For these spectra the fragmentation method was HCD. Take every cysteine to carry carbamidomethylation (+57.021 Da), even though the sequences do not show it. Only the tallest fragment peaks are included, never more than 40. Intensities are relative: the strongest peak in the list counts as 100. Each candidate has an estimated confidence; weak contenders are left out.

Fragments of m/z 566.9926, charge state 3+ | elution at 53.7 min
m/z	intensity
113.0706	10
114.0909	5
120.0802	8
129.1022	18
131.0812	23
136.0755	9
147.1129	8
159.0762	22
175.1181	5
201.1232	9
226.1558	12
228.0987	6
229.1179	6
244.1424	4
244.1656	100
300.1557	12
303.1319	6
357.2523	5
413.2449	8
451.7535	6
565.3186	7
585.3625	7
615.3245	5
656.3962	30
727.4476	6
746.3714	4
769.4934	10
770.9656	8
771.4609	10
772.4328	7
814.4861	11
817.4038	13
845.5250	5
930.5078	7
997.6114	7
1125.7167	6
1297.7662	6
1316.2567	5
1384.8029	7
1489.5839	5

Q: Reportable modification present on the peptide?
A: None.

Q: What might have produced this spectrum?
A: ASSTNLKDILADLIPK (confidence 99%)

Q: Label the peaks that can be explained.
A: 244.1656: y2; 656.3962: y6; 131.0812: a2; 159.0762: b2; 129.1022: y1-H2O; 817.4038: b8; 300.1557: int LAD; 226.1558: y2-H2O; 769.4934: y7; 771.4609: y14(2+)+i; 201.1232: int DI-CO; 770.9656: y14(2+); 147.1129: y1; 585.3625: y5; 997.6114: y9; 228.0987: b3-H2O; 229.1179: int DI; 727.4476: y13(2+); 303.1319: int STN; 357.2523: y3; 615.3245: b12(2+)

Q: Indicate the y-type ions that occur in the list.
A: y1, y2, y3, y5, y6, y7, y9, y13 and y14.

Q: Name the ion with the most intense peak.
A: Ion: y2. m/z: 244.1656. Corresponds to the last 2 residues (PK), charge 1+.

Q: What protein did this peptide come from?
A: Citrate synthase, mitochondrial (CS, O75390), residues 28 to 43.

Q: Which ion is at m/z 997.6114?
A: You are looking at y9 at m/z 997.6114, which corresponds to the last 9 residues (DILADLIPK), charge 1+.